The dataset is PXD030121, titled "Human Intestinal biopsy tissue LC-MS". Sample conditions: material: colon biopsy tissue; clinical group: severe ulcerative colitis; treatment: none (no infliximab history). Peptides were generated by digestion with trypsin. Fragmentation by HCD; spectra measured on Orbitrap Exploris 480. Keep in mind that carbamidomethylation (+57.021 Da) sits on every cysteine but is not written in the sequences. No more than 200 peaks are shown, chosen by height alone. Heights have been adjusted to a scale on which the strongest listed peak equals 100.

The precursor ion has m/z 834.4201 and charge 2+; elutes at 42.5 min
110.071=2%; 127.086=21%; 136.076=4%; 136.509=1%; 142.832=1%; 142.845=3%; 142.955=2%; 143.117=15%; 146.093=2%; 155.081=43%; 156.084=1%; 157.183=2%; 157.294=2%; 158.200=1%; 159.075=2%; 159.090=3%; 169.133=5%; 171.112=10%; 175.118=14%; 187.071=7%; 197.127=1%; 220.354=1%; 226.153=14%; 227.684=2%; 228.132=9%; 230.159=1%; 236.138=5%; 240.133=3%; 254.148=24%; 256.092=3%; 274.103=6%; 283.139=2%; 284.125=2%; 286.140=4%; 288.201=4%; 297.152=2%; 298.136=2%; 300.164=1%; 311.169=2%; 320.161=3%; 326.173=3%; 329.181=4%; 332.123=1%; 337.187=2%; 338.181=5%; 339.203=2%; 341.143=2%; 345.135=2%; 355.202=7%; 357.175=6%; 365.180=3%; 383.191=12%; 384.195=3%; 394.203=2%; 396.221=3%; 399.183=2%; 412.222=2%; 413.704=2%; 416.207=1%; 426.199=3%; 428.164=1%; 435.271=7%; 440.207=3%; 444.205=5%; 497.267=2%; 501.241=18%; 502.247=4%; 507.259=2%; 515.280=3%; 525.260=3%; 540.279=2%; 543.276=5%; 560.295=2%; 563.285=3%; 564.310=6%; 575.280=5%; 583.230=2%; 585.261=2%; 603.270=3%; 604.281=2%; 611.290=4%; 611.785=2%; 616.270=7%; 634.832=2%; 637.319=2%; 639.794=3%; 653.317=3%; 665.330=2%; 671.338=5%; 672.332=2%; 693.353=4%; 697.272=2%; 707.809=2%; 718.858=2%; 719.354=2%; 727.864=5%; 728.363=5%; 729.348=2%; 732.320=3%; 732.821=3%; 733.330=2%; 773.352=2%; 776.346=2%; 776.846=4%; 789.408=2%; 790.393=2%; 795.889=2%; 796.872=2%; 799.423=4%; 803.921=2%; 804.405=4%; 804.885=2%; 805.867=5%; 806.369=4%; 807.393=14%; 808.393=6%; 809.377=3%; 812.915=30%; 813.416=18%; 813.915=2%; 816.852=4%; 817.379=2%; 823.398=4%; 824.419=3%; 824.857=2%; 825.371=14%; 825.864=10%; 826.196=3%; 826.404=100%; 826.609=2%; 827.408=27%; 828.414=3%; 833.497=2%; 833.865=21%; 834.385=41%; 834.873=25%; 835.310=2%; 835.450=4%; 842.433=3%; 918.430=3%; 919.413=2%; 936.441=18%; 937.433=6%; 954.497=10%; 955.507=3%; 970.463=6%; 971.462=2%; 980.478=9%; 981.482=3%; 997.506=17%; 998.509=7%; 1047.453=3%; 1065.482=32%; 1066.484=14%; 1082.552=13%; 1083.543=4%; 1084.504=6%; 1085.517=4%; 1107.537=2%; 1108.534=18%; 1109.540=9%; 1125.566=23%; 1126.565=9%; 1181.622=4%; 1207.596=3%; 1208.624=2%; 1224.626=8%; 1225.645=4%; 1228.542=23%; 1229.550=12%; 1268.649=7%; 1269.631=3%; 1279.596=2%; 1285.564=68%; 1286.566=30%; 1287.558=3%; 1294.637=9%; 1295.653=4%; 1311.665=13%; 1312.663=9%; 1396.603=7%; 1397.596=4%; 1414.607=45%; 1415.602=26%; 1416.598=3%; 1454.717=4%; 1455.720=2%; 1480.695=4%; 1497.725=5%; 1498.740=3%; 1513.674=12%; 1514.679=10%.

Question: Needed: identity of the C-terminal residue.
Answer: Arginine (R)

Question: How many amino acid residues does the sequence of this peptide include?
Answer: Residue count: 14.

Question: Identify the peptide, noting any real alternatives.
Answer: AVGESVQK(carb)PLDYYR
Assignment confidence: 0.90

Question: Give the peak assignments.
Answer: 826.404 -> y6 | 827.408 -> y6 isotope | 1125.566 -> y8 | 1108.534 -> y8-NH3 | 501.241 -> y3 | 997.506 -> y7 | 143.117 -> a2 | 175.118 -> y1 | 1311.665 -> y10 | 171.112 -> b2 | 980.478 -> y7-NH3 | 1126.565 -> y8 isotope | 1294.637 -> y10-NH3 | 1109.540 -> y8-NH3 isotope | 228.132 -> b3 | 1312.663 -> y10 isotope | 1224.626 -> y9 | 998.509 -> y7 isotope | 616.270 -> y4 | 274.103 -> internal-GES | 357.175 -> b4 | 543.276 -> b6 | 1497.725 -> y12 | 338.181 -> y2 | 671.338 -> b7 | 444.205 -> b5 | 136.076 -> immonium Y | 1480.695 -> y12-NH3 | 329.181 -> a4 | 502.247 -> y3 isotope | 286.140 -> internal-VGE | 525.260 -> b6-H2O | 426.199 -> b5-H2O | 563.285 -> y8++ | 653.317 -> b7-H2O | 256.092 -> internal-GES-H2O | 824.419 -> b8-H2O | 842.433 -> b8 | 1498.740 -> y12 isotope | 981.482 -> y7-NH3 isotope | 515.280 -> a6 | 828.414 -> y6 2nd isotope | 1207.596 -> y9-NH3 | 809.377 -> y6-NH3 | 729.348 -> y5 | 790.393 -> y13-NH3++ | 497.267 -> internal-K(carb)PLD

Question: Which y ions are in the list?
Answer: y1, y2, y3, y4, y5, y6, y7, y8, y9, y10 and y12.

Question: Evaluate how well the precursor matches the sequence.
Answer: Computed m/z 834.4230, giving -3.5 ppm error.